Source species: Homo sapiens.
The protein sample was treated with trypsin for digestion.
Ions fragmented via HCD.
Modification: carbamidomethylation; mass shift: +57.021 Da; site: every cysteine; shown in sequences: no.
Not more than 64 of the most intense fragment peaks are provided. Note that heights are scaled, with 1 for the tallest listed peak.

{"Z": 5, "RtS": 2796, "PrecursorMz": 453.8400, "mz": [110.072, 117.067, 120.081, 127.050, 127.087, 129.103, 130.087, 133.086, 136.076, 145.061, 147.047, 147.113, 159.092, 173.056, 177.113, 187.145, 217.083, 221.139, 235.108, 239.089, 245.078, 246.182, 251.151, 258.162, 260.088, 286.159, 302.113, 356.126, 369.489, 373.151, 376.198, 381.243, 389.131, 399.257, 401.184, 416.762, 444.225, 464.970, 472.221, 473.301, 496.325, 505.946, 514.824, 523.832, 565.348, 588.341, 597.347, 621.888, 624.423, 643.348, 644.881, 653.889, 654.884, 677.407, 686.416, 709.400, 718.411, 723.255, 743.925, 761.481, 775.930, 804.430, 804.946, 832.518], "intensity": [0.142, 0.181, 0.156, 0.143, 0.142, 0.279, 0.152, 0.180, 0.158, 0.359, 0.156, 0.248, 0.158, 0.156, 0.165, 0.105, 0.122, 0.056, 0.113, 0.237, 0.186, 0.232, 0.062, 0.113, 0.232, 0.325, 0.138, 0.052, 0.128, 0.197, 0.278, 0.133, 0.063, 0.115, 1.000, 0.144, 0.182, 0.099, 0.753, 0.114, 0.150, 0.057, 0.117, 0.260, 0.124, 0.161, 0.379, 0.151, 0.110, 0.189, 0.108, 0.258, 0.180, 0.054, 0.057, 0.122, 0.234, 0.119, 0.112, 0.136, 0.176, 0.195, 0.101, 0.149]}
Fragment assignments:
y1	147.113
y2	246.182
y4	496.325
y5	624.423
y6	761.481
y6++	381.243
y7	832.518
y7++	416.762
y8++	473.301
y9++	523.832
y10++	597.347
y11++	653.889
y12++	718.411
y13++	775.930
y14++	804.430
b2	286.159
b3	401.184
b4	472.221
y1-H2O	129.103
y1-NH3	130.087
y9-H2O++	514.824
y10-CH4SO++	565.348
y10-H2O++	588.341
y11-CH4SO++	621.888
y11-H2O++	644.881
y12-CH4SO++	686.416
y12-H2O++	709.400
y13-CH4SO++	743.925
a2	258.162
a4	444.225
int. SG-CO	117.067
int. SG-H2O	127.050
int. SG	145.061
int. GD	173.056
int. DE-CO	217.083
int. DE	245.078
int. HI	251.151
int. SGD	260.088
int. WD	302.113
int. WDA	373.151
int. SGDE	389.131
Imm-H	110.072
Imm-W	159.092
Candidate: VWDAVSGDELM[+15.9949]TLAHKHIVK
Confidence: 99%
Mods: oxidation on M11
Precursor error: +0.6 ppm
Cleavages seen: 16 of 19
Organism: Homo sapiens
Observed mass: 2264.164 Da